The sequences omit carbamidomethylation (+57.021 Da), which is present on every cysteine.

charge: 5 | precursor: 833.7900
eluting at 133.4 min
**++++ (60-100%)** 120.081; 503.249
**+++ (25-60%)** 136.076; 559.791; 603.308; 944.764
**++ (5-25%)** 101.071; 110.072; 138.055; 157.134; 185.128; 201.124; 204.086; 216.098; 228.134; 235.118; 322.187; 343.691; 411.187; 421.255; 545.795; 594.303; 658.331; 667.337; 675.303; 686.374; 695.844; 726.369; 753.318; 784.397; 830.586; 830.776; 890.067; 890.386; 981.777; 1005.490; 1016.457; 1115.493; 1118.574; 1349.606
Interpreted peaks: 753.318 = y7; 890.386 = y8 +H; 1115.493 = y10 +PQ; 1349.606 = y12 +PH; 675.303 = y12^2; 944.764 = y26^3; 1016.457 = y28^3 +SQ; 185.128 = b2 +AI; 322.187 = b3 +H; 421.255 = b4 +V; 686.374 = b6 +HQ; 343.691 = b6^2; 1005.490 = b9 +FGD; 503.249 = b9^2; 1118.574 = b10 +L; 559.791 = b10^2; 603.308 = b11^2 +S; 667.337 = b12^2 +Q; 695.844 = b13^2 +G; 594.303 = b11-H2O^2; 658.331 = b12-H2O^2; 157.134 = a2; 201.124 = internal LS; 216.098 = internal SQ; 235.118 = internal PH; 101.071 = imm(Q); 110.072 = imm(H); 120.081 = imm(F); 136.076 = imm(Y)
Leading candidate: AIHVHQFGDLSQGCESTGPHYNPLAVPHPQHPGDFGNF (0.90)
Modifications: only the fixed ones
Share of listed intensity explained: 82%
Backbone bonds with an ion: 13 of 37
Order taken from the database: A1-I2, H5-Q6, F7-D9, C14-V26, P27-H28, P29-Q30, P32-F38

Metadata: The biological material was derived from Homo sapiens. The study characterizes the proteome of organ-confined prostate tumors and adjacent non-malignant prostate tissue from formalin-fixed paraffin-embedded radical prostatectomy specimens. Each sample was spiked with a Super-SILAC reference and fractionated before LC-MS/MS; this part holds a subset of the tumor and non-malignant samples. Fragmentation by HCD.